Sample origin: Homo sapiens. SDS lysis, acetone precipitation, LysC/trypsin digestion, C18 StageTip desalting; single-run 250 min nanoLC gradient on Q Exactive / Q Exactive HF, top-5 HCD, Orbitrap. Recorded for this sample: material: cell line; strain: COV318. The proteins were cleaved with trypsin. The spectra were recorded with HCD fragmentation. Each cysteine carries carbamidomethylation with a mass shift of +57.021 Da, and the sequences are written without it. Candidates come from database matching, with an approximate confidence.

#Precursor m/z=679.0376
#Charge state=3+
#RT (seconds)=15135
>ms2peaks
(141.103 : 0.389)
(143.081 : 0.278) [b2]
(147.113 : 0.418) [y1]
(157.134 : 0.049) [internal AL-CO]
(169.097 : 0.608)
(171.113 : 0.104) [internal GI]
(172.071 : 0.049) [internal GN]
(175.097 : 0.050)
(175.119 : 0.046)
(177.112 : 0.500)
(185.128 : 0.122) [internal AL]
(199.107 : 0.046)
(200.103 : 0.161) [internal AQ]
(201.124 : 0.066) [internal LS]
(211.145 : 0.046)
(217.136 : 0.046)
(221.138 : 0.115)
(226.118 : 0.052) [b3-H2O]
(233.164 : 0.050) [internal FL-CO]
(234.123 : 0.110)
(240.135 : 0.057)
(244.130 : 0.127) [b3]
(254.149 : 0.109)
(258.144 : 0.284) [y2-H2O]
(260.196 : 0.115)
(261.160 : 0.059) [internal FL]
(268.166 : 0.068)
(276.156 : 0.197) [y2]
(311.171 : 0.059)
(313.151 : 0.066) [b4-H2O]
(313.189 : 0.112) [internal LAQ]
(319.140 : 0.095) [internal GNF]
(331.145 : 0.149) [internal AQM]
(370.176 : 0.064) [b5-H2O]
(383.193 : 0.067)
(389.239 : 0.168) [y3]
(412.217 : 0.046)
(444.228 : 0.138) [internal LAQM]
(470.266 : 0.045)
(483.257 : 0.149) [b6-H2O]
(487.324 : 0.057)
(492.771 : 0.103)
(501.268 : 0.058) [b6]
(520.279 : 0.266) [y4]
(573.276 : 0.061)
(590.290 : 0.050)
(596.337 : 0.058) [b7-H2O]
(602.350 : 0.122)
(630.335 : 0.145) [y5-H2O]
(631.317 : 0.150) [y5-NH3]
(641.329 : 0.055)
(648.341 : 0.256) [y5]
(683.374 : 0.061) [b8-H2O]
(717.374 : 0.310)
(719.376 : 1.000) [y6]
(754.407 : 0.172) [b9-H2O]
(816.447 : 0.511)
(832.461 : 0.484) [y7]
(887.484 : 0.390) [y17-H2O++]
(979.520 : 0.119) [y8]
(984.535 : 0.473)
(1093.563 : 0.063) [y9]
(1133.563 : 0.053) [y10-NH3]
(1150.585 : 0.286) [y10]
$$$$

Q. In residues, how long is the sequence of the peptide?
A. It has 20 residues.

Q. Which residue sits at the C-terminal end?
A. Lysine, K.

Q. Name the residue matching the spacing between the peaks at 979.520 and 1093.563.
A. Gap: 114.043 | Match: asparagine (N) | Residue mass: 114.043

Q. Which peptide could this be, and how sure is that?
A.
#1 AATSGILSALGNFLAQMIEK (almost certain, 99%)

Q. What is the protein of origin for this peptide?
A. Peroxisomal membrane protein 2 (PXMP2, Q9NR77), residues 38 to 57.

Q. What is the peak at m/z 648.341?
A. m/z 648.341: y5, the last 5 residues (QMIEK), charge 1+.